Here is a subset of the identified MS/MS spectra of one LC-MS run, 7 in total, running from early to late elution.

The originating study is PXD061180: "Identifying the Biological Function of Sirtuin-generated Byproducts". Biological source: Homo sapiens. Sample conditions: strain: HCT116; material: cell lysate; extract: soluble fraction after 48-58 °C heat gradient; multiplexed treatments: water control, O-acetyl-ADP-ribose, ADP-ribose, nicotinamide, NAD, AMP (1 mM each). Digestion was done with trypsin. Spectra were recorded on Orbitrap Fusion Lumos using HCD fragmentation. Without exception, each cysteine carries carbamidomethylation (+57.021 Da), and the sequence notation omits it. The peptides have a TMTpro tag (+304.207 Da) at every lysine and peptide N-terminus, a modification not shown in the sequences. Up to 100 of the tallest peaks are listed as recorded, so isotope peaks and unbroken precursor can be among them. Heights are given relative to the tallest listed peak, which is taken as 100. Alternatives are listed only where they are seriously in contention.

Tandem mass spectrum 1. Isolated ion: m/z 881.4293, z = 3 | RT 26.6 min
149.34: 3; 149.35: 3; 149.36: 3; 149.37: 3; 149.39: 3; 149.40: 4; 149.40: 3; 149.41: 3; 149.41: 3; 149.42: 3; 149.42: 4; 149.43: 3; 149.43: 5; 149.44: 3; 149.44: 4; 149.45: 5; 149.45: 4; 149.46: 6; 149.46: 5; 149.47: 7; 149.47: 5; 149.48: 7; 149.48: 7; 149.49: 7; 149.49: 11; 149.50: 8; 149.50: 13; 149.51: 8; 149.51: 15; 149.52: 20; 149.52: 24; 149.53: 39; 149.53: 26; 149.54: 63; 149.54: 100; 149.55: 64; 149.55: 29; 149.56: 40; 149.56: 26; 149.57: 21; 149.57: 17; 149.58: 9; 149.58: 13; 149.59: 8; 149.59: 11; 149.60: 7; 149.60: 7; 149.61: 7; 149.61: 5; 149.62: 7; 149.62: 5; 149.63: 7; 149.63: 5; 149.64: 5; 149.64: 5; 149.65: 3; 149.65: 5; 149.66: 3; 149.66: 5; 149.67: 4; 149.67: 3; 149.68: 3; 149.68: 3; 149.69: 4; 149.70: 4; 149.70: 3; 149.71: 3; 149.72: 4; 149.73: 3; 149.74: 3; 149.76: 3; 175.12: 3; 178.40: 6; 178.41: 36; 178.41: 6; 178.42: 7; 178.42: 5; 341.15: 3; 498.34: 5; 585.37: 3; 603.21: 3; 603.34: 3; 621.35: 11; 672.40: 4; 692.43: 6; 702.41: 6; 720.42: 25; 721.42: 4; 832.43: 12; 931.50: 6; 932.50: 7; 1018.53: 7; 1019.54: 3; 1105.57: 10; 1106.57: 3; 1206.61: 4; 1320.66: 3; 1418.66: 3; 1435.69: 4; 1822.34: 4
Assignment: QTSVPDQM[+15.9949]DNTSSVCSSPLIR
P(correct): 0.90
Peak labels:
mz,ion
720.42,b4
832.43,y7
621.35,b3
1105.57,y10
1018.53,y9
932.50,b6
931.50,y8
692.43,a4
702.41,b4-H2O
498.34,y4
721.42,b4 iso1
672.40,y6
1435.69,y13
1206.61,y11
585.37,y5
603.34,b3-H2O
175.12,y1
1019.54,y9 iso1
1106.57,y10 iso1
1320.66,y12
1418.66,b10-H2O

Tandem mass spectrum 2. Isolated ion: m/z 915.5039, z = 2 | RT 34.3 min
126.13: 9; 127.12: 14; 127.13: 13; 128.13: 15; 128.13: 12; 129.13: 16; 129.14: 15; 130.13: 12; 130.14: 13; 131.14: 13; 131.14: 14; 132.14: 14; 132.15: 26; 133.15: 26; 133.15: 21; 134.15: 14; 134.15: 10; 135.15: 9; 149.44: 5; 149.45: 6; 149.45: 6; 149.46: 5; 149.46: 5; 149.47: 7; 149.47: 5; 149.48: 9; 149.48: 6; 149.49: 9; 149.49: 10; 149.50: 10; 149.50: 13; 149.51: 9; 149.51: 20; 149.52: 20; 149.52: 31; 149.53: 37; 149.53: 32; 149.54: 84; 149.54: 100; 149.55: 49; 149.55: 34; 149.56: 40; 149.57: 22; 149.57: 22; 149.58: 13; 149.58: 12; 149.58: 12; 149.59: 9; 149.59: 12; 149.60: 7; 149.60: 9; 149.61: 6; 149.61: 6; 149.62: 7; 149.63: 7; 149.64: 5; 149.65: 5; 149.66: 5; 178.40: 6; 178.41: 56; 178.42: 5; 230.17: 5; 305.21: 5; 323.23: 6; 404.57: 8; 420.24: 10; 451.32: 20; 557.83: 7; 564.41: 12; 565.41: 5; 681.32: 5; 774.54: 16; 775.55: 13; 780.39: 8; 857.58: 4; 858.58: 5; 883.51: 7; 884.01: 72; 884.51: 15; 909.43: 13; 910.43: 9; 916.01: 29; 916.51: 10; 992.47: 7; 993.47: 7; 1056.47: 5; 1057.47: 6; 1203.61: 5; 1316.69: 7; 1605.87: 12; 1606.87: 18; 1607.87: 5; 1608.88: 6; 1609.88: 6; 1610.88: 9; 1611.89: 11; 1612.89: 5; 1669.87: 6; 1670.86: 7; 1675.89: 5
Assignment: DCTVEM[+15.9949]PILK
P(correct): 0.90
Peak labels:
mz,ion
132.15,tag reporter
133.15,tag reporter
133.15,tag reporter
451.32,y1
129.13,tag reporter
774.54,y4
129.14,tag reporter
128.13,tag reporter
127.12,tag reporter
131.14,tag reporter
132.14,tag reporter
134.15,tag reporter
130.14,tag reporter
775.55,y4 iso1
127.13,tag reporter
131.14,tag reporter
909.43,b5
564.41,y2
128.13,tag reporter
130.13,tag reporter
420.24,b1
134.15,tag reporter
910.43,b5 iso1
126.13,tag reporter
135.15,tag reporter
780.39,b4
883.51,parent-CH4SO(2+)
993.47,b6-CH4SO iso1
992.47,b6-CH4SO
1057.47,b6 iso1
565.41,y2 iso1
305.21,intact tag
1056.47,b6
858.58,y5-CH4SO iso1
681.32,b3
857.58,y5-CH4SO

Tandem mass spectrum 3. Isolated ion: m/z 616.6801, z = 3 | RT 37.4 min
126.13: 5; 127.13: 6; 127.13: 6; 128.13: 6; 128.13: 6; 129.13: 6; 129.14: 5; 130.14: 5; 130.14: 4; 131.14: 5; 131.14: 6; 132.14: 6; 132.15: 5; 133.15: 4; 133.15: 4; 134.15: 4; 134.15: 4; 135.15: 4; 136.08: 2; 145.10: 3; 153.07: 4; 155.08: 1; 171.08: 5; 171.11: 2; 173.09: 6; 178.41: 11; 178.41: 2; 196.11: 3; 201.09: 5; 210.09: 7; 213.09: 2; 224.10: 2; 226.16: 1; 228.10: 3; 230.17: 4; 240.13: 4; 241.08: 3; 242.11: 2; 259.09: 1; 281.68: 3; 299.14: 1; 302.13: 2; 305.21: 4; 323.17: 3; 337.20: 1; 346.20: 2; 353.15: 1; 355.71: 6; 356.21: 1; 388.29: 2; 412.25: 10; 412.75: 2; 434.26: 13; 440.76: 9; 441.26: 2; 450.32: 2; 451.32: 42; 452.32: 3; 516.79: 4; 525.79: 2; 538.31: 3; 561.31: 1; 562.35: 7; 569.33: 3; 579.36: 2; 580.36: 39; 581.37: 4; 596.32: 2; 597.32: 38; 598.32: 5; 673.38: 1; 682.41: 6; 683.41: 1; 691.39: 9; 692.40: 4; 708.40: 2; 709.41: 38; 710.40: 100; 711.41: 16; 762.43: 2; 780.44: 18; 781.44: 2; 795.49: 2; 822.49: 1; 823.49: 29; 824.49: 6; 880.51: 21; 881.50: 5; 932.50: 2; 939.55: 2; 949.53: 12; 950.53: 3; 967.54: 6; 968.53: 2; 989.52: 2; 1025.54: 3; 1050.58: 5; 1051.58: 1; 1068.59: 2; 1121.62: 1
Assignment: EYLLGSTAEEK
P(correct): 0.99
Peak labels:
mz,ion
710.40,b3
451.32,y1
580.36,y2
709.41,y3
597.32,b2
823.49,b4
880.51,b5
780.44,y4
711.41,b3 iso1
434.26,b1
949.53,b6-H2O
691.39,y3-H2O
562.35,y2-H2O
128.13,tag reporter
129.13,tag reporter
131.14,tag reporter
128.13,tag reporter
173.09,internal TA
132.14,tag reporter
127.13,tag reporter
127.13,tag reporter
682.41,a3
967.54,b6
824.49,b4 iso1
129.14,tag reporter
126.13,tag reporter
131.14,tag reporter
132.15,tag reporter
598.32,b2 iso1
201.09,internal AE
1050.58,b7-H2O
130.14,tag reporter
130.14,tag reporter
133.15,tag reporter
134.15,tag reporter
581.37,y2 iso1
305.21,intact tag
133.15,tag reporter
135.15,tag reporter
692.40,y3-H2O iso1
134.15,tag reporter
145.10,internal TA-CO
1025.54,y7
241.08,internal EE-H2O
452.32,y1 iso1
569.33,a2
281.68,y2-H2O(2+)
950.53,b6-H2O iso1
171.11,internal LG
781.44,y4 iso1
939.55,a6
762.43,y4-H2O
346.20,y3-H2O(2+)
795.49,a4
136.08,Imm-Y
302.13,internal TAE
1068.59,b7
1051.58,b7-H2O iso1
1121.62,b8-H2O
155.08,internal TA-H2O
259.09,internal EE
226.16,y1(2+)
683.41,a3 iso1

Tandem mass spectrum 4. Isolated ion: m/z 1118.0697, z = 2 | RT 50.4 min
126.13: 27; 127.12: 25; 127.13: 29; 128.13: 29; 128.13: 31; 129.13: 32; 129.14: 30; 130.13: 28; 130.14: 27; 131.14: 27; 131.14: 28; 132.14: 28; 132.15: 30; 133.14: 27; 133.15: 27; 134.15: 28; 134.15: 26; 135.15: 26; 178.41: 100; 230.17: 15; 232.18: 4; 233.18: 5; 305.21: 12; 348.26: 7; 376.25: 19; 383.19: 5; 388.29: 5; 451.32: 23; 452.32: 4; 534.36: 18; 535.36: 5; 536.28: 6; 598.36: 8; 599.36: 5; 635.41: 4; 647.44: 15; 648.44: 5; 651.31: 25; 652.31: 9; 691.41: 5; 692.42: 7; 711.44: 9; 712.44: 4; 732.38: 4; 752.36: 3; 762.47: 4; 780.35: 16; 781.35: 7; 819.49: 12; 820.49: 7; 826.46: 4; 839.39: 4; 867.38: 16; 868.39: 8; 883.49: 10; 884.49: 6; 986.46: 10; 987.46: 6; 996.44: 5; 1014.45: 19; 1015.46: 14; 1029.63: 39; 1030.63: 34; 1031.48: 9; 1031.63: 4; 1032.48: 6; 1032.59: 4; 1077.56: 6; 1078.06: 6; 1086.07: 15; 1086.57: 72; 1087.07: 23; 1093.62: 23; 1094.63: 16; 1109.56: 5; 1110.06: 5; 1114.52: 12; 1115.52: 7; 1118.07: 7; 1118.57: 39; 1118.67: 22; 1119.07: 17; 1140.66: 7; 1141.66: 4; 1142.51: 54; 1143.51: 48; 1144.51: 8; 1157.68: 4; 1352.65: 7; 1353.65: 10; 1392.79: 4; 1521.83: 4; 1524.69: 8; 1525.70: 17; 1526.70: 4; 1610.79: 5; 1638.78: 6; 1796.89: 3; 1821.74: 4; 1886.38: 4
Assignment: ACDESFQPLGDIM[+15.9949]K
P(correct): 0.99
Peak labels:
mz,ion
1142.51,b7
1143.51,b7 iso1
1029.63,y7-CH4SO
1030.63,y7-CH4SO iso1
129.13,tag reporter
128.13,tag reporter
129.14,tag reporter
132.15,tag reporter
127.13,tag reporter
128.13,tag reporter
134.15,tag reporter
131.14,tag reporter
130.13,tag reporter
132.14,tag reporter
131.14,tag reporter
133.14,tag reporter
133.15,tag reporter
126.13,tag reporter
130.14,tag reporter
134.15,tag reporter
135.15,tag reporter
127.12,tag reporter
651.31,b3
451.32,y1
1093.62,y7
1014.45,b6
376.25,b1
534.36,y2-CH4SO
1094.63,y7 iso1
780.35,b4
867.38,b5
1086.07,parent-CH4SO(2+)
647.44,y3-CH4SO
1015.46,b6 iso1
819.49,y5-CH4SO
1114.52,a7
305.21,intact tag
883.49,y5
986.46,a6
1353.65,b9 iso1
711.44,y3
652.31,b3 iso1
1144.51,b7 iso2
598.36,y2
1524.69,b11
868.39,b5 iso1
781.35,b4 iso1
1115.52,a7 iso1
1352.65,b9
348.26,a1
1118.07,parent(2+)
820.49,y5-CH4SO iso1
987.46,a6 iso1
884.49,y5 iso1
536.28,b2
996.44,b6-H2O
648.44,y3-CH4SO iso1
535.36,y2-CH4SO iso1
383.19,internal PLGD
1109.56,parent-NH3(2+)
1110.06,parent-NH3(2+) iso1
599.36,y2 iso1
762.47,y4-CH4SO
452.32,y1 iso1
712.44,y3 iso1
839.39,a5
1031.63,y7-CH4SO iso2
826.46,y4
1157.68,y8-CH4SO
752.36,a4

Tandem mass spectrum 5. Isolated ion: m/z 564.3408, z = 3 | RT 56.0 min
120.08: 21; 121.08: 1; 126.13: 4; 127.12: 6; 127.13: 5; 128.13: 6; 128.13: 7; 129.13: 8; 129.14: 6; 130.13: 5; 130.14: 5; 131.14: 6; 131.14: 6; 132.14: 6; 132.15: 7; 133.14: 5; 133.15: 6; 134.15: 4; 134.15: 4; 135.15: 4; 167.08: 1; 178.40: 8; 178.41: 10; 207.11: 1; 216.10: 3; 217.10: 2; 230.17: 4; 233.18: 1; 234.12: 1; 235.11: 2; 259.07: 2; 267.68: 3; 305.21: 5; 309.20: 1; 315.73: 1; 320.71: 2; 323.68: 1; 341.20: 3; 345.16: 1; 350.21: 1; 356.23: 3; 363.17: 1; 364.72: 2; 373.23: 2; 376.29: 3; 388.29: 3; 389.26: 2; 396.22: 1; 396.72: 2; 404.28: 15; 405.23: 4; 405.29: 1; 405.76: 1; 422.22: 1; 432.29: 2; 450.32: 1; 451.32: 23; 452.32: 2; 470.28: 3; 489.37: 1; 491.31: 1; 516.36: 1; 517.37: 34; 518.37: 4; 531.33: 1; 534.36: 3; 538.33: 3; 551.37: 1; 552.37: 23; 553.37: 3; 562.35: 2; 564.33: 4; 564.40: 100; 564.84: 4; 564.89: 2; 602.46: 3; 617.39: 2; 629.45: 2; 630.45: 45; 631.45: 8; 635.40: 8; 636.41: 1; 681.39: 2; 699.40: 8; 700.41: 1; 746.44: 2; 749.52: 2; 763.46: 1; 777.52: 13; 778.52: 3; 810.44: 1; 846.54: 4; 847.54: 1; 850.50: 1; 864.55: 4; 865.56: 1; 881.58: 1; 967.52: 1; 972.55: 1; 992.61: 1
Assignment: VLIFSQM[+15.9949]TK
P(correct): 0.99
Peak labels:
mz,ion
630.45,b3
517.37,b2
451.32,y1
552.37,y2
120.08,Imm-F
404.28,b1
777.52,b4
635.40,y3-CH4SO
699.40,y3
129.13,tag reporter
631.45,b3 iso1
132.15,tag reporter
128.13,tag reporter
132.14,tag reporter
131.14,tag reporter
128.13,tag reporter
129.14,tag reporter
127.12,tag reporter
131.14,tag reporter
133.15,tag reporter
127.13,tag reporter
133.14,tag reporter
130.14,tag reporter
305.21,intact tag
130.13,tag reporter
405.23,y4-H2O(2+)
126.13,tag reporter
846.54,b5-H2O
864.55,b5
134.15,tag reporter
518.37,b2 iso1
134.15,tag reporter
135.15,tag reporter
216.10,internal SQ
534.36,y2-H2O
778.52,b4 iso1
376.29,a1
602.46,a3
341.20,y3-H2O(2+)
553.37,y2 iso1
267.68,y2-H2O(2+)
681.39,y3-H2O
217.10,internal FS-H2O
749.52,a4
452.32,y1 iso1
235.11,internal FS
810.44,y4-NH3
850.50,y5-CH4SO
992.61,b6
121.08,Imm-F iso1
489.37,a2
636.41,y3-CH4SO iso1
207.11,internal FS-CO
345.16,internal FSQ-H2O
350.21,y3(2+)
763.46,y4-CH4SO
363.17,internal FSQ
847.54,b5-H2O iso1
405.29,b1 iso1
700.41,y3 iso1
865.56,b5 iso1

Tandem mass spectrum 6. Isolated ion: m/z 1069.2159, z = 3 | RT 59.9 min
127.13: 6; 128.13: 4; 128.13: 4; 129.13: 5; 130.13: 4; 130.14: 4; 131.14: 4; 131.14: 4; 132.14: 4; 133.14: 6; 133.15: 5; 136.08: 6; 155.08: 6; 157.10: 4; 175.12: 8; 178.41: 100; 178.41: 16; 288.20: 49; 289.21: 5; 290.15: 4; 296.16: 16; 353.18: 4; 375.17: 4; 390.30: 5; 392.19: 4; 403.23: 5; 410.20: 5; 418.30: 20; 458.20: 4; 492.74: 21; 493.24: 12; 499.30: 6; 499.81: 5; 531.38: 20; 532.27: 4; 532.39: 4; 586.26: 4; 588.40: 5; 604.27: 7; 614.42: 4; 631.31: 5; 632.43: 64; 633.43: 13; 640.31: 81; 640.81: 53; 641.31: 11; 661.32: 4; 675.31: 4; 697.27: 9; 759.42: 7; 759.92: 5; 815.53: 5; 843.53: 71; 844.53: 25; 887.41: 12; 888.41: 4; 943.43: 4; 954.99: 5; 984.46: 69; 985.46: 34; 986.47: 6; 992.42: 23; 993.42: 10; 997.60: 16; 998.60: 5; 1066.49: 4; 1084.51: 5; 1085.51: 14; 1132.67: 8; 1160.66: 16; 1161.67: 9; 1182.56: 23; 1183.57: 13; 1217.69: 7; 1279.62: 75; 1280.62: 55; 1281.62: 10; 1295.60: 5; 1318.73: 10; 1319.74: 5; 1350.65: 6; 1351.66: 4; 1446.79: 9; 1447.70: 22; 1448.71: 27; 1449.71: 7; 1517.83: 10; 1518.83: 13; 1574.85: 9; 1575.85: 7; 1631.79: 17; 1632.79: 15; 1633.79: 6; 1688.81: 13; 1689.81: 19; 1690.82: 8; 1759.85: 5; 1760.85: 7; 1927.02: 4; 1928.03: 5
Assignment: LLTPNPGYGTQAGPSPAPPTPPEEEDLR
P(correct): 0.99
Peak labels:
mz,ion
640.31,y11(2+)
1279.62,y11
843.53,b5
984.46,y8
632.43,b3
1280.62,y11 iso1
640.81,y11(2+) iso1
288.20,y2
985.46,y8 iso1
1448.71,y13 iso1
844.53,b5 iso1
1182.56,y10
1447.70,y13
492.74,y8(2+)
531.38,b2
418.30,b1
1689.81,y16 iso1
1631.79,y15
1160.66,b8
997.60,b7
296.16,internal PPT
1632.79,y15 iso1
1085.51,y9
633.43,b3 iso1
1688.81,y16
1183.57,y10 iso1
1518.83,b12 iso1
493.24,y8(2+) iso1
887.41,y7
641.31,y11(2+) iso2
1517.83,b12
1281.62,y11 iso2
1318.73,b10
1574.85,b13
697.27,internal PPEEED
1446.79,b11
1161.67,b8 iso1
175.12,y1
1132.67,a8
1690.82,y16 iso2
604.27,internal PGYGTQ
1449.71,y13 iso2
1760.85,y17 iso1
1575.85,b13 iso1
1217.69,b9
133.14,tag reporter
986.47,y8 iso2
136.08,Imm-Y
1633.79,y15 iso2
1350.65,y12
127.13,tag reporter
155.08,internal PG
998.60,b7 iso1
289.21,y2 iso1
1759.85,y17
410.20,internal TPNP
390.30,a1
1928.03,b17 iso1
815.53,a5
133.15,tag reporter
1319.74,b10 iso1
403.23,y3
631.31,y11-H2O(2+)
129.13,tag reporter
132.14,tag reporter
532.27,y4
131.14,tag reporter
128.13,tag reporter
532.39,b2 iso1
130.14,tag reporter
353.18,internal PSPA
1927.02,b17
1351.66,y12 iso1
131.14,tag reporter
375.17,internal PGYG
614.42,b3-H2O
888.41,y7 iso1
586.26,internal PNPGYG
661.32,y5
130.13,tag reporter
128.13,tag reporter

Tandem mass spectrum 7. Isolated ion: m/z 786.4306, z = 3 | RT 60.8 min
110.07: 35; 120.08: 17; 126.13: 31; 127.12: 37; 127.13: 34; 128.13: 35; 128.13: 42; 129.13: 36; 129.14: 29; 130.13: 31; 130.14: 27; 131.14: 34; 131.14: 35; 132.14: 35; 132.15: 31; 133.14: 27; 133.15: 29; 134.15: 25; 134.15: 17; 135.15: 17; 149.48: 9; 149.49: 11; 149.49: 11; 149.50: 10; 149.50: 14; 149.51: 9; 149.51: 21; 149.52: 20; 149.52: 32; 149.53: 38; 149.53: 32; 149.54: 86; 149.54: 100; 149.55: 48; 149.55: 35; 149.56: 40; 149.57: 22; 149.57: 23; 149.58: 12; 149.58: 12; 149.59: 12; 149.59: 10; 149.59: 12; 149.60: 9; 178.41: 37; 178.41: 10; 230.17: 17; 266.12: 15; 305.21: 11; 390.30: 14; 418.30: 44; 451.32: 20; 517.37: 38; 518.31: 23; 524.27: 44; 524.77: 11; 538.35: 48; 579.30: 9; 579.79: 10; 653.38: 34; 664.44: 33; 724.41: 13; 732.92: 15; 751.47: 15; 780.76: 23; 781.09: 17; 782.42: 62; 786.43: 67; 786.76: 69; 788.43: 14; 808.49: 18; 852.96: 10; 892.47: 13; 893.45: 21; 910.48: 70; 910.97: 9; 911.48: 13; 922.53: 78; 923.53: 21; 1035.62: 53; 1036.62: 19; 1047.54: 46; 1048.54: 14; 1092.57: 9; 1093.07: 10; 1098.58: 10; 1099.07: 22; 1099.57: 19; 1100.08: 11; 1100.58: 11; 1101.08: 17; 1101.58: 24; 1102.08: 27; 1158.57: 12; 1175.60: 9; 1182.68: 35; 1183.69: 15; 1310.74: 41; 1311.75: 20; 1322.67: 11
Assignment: IVFSGNLFQHQEDSK
P(correct): 0.99
Peak labels:
mz,ion
922.53,b6
910.48,y5
786.76,parent(3+) iso1
786.43,parent(3+)
782.42,y4
1035.62,b7
538.35,y2
1047.54,y6
524.27,y6(2+)
418.30,b1
128.13,tag reporter
1310.74,b9
517.37,b2
127.12,tag reporter
129.13,tag reporter
128.13,tag reporter
131.14,tag reporter
132.14,tag reporter
1182.68,b8
110.07,Imm-H
127.13,tag reporter
653.38,y3
131.14,tag reporter
664.44,b3
130.13,tag reporter
132.15,tag reporter
126.13,tag reporter
133.15,tag reporter
129.14,tag reporter
130.14,tag reporter
133.14,tag reporter
134.15,tag reporter
780.76,parent-NH3(3+)
923.53,b6 iso1
893.45,y5-NH3
1311.75,b9 iso1
451.32,y1
1036.62,b7 iso1
808.49,b5
120.08,Imm-F
135.15,tag reporter
134.15,tag reporter
781.09,parent-NH3(3+) iso1
751.47,b4
1183.69,b8 iso1
266.12,internal QH
788.43,b11(2+)
1048.54,y6 iso1
390.30,a1
724.41,b10(2+)
911.48,y5 iso1
892.47,y5-H2O
1158.57,y7-NH3
1322.67,y8
524.77,y6(2+) iso1
305.21,intact tag
852.96,b12(2+)
579.79,y7-NH3(2+)
579.30,y7-H2O(2+)
1175.60,y7